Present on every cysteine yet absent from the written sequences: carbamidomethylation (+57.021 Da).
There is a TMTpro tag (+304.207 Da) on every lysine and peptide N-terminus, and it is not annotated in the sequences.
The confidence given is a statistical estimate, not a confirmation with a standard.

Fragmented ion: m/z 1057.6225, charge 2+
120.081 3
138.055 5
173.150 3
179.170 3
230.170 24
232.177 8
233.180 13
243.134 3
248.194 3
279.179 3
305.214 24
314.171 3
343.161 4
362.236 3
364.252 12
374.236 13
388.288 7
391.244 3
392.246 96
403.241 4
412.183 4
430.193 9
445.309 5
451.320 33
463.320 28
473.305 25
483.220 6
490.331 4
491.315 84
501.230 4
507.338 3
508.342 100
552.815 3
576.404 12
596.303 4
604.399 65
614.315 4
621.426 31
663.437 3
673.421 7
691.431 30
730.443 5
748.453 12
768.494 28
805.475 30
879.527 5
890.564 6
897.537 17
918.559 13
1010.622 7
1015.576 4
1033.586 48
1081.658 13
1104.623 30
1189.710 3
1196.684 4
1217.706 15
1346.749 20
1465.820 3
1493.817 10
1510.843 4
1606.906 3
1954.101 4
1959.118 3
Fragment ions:
- 451.32: y1
- 508.34: y2
- 621.43: y3
- 768.49: y4
- 897.54: y5
- 1010.62: y6
- 1081.66: y7
- 1196.68: y8
- 1510.84: y12
- 392.25: b1
- 491.32: b2
- 604.40: b3
- 691.43: b4
- 748.45: b5
- 805.48: b6
- 918.56: b7
- 1033.59: b8
- 1104.62: b9
- 1217.71: b10
- 1346.75: b11
- 1493.82: b12
- 1606.91: b13
- 490.33: y2-H2O
- 879.53: y5-H2O
- 473.31: b2-H2O
- 673.42: b4-H2O
- 730.44: b5-H2O
- 1015.58: b8-H2O
- 364.25: a1
- 463.32: a2
- 576.40: a3
- 663.44: a4
- 890.56: a7
- 1189.71: a10
- 1465.82: a12
- 243.13: int. LE
- 314.17: int. ALE
- 343.16: int. GGLD
- 120.08: F immonium
- 305.21: intact tag
Match: SVISGGLDALEFIGK
Conf.: 99%
Other candidates: none found
Bonds covered: 14 of 14
Residues the ladder does not order: none

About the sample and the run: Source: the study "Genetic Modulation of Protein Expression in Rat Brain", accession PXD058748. Sampled organism(s): Rattus norvegicus. The sample: material: whole brain. Protein cleavage by trypsin. Measured on Orbitrap Fusion (HCD).